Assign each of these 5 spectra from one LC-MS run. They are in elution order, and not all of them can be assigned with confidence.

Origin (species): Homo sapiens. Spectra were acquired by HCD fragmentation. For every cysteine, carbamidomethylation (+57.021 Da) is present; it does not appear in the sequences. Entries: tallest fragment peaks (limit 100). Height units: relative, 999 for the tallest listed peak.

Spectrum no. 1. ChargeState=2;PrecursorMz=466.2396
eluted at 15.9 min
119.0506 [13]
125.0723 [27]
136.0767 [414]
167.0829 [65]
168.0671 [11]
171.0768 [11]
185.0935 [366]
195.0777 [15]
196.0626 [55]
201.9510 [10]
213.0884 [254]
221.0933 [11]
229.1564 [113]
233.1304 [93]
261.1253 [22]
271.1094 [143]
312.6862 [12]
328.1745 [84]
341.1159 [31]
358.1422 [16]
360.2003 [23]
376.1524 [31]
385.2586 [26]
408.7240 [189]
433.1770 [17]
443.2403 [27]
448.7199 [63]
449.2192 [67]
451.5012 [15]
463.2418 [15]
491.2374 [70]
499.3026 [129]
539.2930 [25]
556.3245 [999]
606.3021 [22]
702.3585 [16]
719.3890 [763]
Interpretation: DPYGNRPL (secure, 99%)
Monoisotopic mass: 930.4559 Da | Error: +9.3 ppm | Cleavages seen: 6 of 7 | Organism: Homo sapiens | Order not shown by the fragments: P7-L8
Peak assignments:
136.0767  Y immonium
185.0935  a(2)
195.0777  b(2)-H2O
213.0884  b(2)
221.0933  internal-YG
229.1564  y(2)
233.1304  internal-PY-CO
261.1253  internal-PY
328.1745  internal-GNR
358.1422  b(3)-H2O
360.2003  y(6)²⁺
376.1524  b(3)
385.2586  y(3)
408.7240  y(7)²⁺
433.1770  b(4)
491.2374  internal-YGNR
499.3026  y(4)
539.2930  y(5)-NH3
556.3245  y(5)
702.3585  y(6)-NH3
719.3890  y(6)

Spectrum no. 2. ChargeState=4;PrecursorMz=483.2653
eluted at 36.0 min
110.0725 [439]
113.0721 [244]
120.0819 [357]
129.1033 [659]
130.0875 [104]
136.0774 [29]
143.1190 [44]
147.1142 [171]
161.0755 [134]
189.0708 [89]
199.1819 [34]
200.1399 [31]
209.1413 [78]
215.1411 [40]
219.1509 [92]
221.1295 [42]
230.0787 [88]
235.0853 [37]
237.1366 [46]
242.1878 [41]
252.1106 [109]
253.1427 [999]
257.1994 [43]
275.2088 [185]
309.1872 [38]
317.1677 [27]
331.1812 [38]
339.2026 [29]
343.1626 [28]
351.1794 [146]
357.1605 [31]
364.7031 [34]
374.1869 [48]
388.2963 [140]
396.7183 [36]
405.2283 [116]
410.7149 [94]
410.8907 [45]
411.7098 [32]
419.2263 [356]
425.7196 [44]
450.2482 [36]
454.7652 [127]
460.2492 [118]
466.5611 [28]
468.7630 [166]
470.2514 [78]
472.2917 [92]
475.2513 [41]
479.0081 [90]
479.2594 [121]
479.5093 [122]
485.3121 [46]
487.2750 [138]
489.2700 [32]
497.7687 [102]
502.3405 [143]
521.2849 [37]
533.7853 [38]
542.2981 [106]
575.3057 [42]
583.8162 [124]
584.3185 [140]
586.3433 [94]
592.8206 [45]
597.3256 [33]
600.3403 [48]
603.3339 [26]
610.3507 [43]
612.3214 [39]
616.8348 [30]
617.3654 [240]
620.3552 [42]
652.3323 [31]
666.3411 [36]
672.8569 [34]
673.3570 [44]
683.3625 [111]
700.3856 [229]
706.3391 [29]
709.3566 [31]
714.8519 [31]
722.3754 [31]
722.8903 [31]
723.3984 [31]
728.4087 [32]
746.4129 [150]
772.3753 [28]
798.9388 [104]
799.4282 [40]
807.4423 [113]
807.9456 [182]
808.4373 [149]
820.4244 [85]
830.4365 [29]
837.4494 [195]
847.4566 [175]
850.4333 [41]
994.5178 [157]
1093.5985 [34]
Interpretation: KGMGLVNHVFTEDNLKK (secure, 99%)
Monoisotopic mass: 1929.0142 Da | Error: +9.2 ppm | Cleavages seen: 14 of 16 | Organism: Homo sapiens | Order not shown by the fragments: K1-M3
Peak assignments:
110.0725  H immonium
120.0819  F immonium
129.1033  y(1)-H2O
130.0875  y(1)-NH3
147.1142  y(1)
161.0755  internal-GM-CO
189.0708  internal-GM
209.1413  internal-HV-CO
230.0787  internal-DN
237.1366  internal-HV
242.1878  internal-LK
252.1106  internal-NH
257.1994  y(2)-H2O
275.2088  y(2)
309.1872  y(5)²⁺
317.1677  b(3)
343.1626  internal-DNL
351.1794  internal-VNH
357.1605  b(4)-NH3
364.7031  y(6)-H2O²⁺
374.1869  b(4)
388.2963  y(3)
410.7149  b(8)-NH3²⁺
410.8907  y(10)³⁺
419.2263  b(8)²⁺
450.2482  internal-VNHV
460.2492  b(9)-NH3²⁺
468.7630  b(9)²⁺
470.2514  b(5)-NH3
479.0081  precursor-NH3⁴⁺
479.2594  precursor-NH3⁴⁺ M+1
479.5093  precursor-NH3⁴⁺ M+2
485.3121  y(4)-NH3
487.2750  b(5)
497.7687  y(8)²⁺
502.3405  y(4)
533.7853  b(10)-NH3²⁺
542.2981  b(10)²⁺
583.8162  b(11)-H2O²⁺
584.3185  b(11)-H2O²⁺ M+1
586.3433  b(6)
592.8206  b(11)²⁺
600.3403  y(5)-NH3
617.3654  y(5)
672.8569  y(11)²⁺
673.3570  y(11)²⁺ M+1
683.3625  b(7)-NH3
700.3856  b(7)
706.3391  b(13)-NH3²⁺
714.8519  b(13)²⁺
728.4087  y(6)-H2O
746.4129  y(6)
798.9388  y(14)-NH3²⁺
807.4423  y(14)²⁺
807.9456  y(14)²⁺ M+1
820.4244  b(8)-NH3
830.4365  y(7)-NH3
837.4494  b(8)
847.4566  y(7)
994.5178  y(8)
1093.5985  y(9)

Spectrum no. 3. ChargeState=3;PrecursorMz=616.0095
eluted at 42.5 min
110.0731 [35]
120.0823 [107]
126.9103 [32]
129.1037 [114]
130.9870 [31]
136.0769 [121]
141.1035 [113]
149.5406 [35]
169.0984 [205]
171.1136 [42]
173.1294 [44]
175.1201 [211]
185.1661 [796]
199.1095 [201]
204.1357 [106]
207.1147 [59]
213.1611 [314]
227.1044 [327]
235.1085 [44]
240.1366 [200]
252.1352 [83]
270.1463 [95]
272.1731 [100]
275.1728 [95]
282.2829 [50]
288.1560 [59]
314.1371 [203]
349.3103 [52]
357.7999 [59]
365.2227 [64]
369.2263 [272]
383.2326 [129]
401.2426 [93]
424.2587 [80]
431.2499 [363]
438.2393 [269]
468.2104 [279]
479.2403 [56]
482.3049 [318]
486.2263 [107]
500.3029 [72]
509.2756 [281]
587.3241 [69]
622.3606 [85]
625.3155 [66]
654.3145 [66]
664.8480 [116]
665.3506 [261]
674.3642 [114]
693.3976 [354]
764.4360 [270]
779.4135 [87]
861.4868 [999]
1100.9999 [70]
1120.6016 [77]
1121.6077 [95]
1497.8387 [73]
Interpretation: LVSTVPESATPAALAYAGK (secure, 99%)
Monoisotopic mass: 1844.9884 Da | Error: +9.9 ppm | Cleavages seen: 11 of 18 | Organism: Homo sapiens | Order not shown by the fragments: L1-V2, S3-T4, V5-E7, S8-T10, G18-K19
Peak assignments:
129.1037  y(1)-H2O
136.0769  Y immonium
141.1035  internal-PA-CO
169.0984  internal-PA
171.1136  internal-TP-CO
185.1661  a(2)
199.1095  internal-TP
204.1357  y(2)
207.1147  internal-AY-CO
213.1611  b(2)
227.1044  internal-PE
235.1085  internal-AY
240.1366  internal-PAA
252.1352  internal-ATP-H2O
270.1463  internal-ATP
275.1728  y(3)
288.1560  internal-VST
314.1371  internal-PES
383.2326  b(4)-H2O
401.2426  b(4)
424.2587  internal-PAALA
431.2499  y(9)²⁺
438.2393  y(4)
482.3049  b(5)-H2O
486.2263  internal-PESAT
509.2756  y(5)
587.3241  internal-PAALAY
622.3606  y(6)
664.8480  y(14)-H2O²⁺
693.3976  y(7)
764.4360  y(8)
861.4868  y(9)
1120.6016  y(12)
1121.6077  y(12) M+1

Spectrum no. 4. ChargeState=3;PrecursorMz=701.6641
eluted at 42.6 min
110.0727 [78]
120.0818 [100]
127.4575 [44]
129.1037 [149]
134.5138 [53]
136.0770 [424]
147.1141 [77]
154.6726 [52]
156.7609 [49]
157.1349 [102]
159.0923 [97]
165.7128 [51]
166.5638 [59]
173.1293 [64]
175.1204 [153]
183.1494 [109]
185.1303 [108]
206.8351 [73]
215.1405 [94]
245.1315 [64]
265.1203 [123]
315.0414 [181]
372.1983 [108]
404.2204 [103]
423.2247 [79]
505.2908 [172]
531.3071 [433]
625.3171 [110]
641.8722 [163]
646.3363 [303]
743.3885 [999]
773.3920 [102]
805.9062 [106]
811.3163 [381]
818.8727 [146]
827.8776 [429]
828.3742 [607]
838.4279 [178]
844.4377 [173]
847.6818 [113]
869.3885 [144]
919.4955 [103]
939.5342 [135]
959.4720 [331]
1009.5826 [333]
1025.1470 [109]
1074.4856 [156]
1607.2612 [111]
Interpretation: LAYTPPQ(+0.98)EQDDTPDWVAR (uncertain, 55%); LAYTPPQEQ(+0.98)DDTPDWVAR (uncertain, 45%)
The site of the modification is ambiguous.
Organism: Homo sapiens
Peak assignments (top candidate):
136.0770  Y immonium
157.1349  a(2)
159.0923  W immonium
175.1204  y(1)
185.1303  b(2)
265.1203  internal-YT
372.1983  y(6)²⁺
531.3071  y(4)
646.3363  y(5)
743.3885  y(6)
818.8727  y(14)-H2O²⁺
827.8776  y(14)²⁺
828.3742  y(14)²⁺ M+1
844.4377  y(7)
869.3885  y(15)-H2O²⁺
959.4720  y(8)
1074.4856  y(9)

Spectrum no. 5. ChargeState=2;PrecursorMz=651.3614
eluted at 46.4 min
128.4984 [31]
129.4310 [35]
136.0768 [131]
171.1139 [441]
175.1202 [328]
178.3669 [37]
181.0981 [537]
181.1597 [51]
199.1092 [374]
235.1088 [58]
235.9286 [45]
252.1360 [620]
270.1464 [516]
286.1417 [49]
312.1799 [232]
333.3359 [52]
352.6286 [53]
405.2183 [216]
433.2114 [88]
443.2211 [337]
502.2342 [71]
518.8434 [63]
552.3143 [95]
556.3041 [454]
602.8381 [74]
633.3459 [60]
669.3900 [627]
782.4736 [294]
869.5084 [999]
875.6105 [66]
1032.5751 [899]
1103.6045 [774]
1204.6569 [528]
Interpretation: PTAYSLLIMHR (secure, 99%)
Monoisotopic mass: 1300.6962 Da | Error: +9.3 ppm | Cleavages seen: 10 of 10 | Organism: Homo sapiens | Order not shown by the fragments: none
Peak assignments:
136.0768  Y immonium
171.1139  a(2)
175.1202  y(1)
181.0981  b(2)-H2O
199.1092  b(2)
235.1088  internal-AY
252.1360  b(3)-H2O
270.1464  b(3)
312.1799  y(2)
405.2183  a(4)
433.2114  b(4)
443.2211  y(3)
502.2342  b(5)-H2O
552.3143  y(9)²⁺
556.3041  y(4)
602.8381  y(10)²⁺
669.3900  y(5)
782.4736  y(6)
869.5084  y(7)
1032.5751  y(8)
1103.6045  y(9)
1204.6569  y(10)